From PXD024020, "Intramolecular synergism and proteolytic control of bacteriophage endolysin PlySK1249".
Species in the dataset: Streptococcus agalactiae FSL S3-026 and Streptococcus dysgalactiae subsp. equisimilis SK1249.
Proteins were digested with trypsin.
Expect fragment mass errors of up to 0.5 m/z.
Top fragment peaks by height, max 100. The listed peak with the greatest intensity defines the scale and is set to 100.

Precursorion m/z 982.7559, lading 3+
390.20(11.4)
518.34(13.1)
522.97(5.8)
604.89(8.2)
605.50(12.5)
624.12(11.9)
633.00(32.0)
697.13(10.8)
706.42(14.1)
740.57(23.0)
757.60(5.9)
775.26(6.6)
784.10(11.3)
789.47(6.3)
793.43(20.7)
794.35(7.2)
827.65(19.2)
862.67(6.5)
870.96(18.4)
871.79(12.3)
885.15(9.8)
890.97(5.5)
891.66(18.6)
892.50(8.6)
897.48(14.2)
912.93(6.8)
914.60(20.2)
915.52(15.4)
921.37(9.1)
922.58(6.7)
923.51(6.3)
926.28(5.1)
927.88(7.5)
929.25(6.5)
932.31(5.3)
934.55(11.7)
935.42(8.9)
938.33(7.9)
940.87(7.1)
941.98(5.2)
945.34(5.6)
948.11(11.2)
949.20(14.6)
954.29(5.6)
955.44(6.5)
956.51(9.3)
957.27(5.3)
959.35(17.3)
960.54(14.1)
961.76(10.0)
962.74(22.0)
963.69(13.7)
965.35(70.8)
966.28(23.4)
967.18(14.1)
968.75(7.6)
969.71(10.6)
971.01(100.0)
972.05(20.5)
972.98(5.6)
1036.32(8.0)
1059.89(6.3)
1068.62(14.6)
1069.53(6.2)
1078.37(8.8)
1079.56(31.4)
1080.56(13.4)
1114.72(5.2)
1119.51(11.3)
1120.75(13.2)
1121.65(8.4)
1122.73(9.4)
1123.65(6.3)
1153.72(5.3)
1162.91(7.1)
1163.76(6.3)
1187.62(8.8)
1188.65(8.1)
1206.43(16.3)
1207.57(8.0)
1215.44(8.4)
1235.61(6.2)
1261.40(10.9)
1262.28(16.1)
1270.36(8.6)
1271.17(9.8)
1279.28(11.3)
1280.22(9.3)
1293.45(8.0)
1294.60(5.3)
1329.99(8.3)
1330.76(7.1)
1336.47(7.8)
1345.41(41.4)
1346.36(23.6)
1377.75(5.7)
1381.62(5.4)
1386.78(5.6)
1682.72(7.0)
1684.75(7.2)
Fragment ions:
390.20 → y3 +TNR
518.34 → y5 +GA
605.50 → y6 +S
706.42 → y7 +T
793.43 → y8 +S
921.37 → y9 +Q
1079.56 → y11 +GT
633.00 → y13 2+ +GQ
697.13 → y14 2+ +Q
740.57 → y15 2+ +S
784.10 → y16 2+ +S
827.65 → y17 2+ +S
914.60 → y19 2+ +SS
1036.32 → y21 2+ +DQ
1187.62 → y24 2+ +ESS
1261.40 → y25 2+ +M(ox)
1345.41 → y27 2+ +PA
789.47 → b8
1119.51 → b11 +SDQ
1293.45 → b13 +SS
1682.72 → b17
934.55 → b19 2+ +GQ
1215.44 → b25 2+
1279.28 → b27 2+ +GA
1329.99 → b28 2+ +T
1386.78 → b29 2+ +N
1068.62 → b22-H2O 2+
1270.36 → b27-H2O 2+
1377.75 → b29-H2O 2+
794.35 → y8 iso1
1080.56 → y11 iso1
1294.60 → b13 iso1
Potential peptides:
- GSLPAM(ox)ESSDQSSSSSQGQGTQSTSGATNR	98%
Mods: oxidation on M6; Monoisotopic mass: 2945.2541 Da; Precursor mass error: -2.8 ppm; Share of listed intensity explained: 35%; Cleavages seen: 20 of 29; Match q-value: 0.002; Order taken from the database: G1-L3, P4-A5, E7-S8, D10-Q11, G18-Q19, G20-T21, G26-A27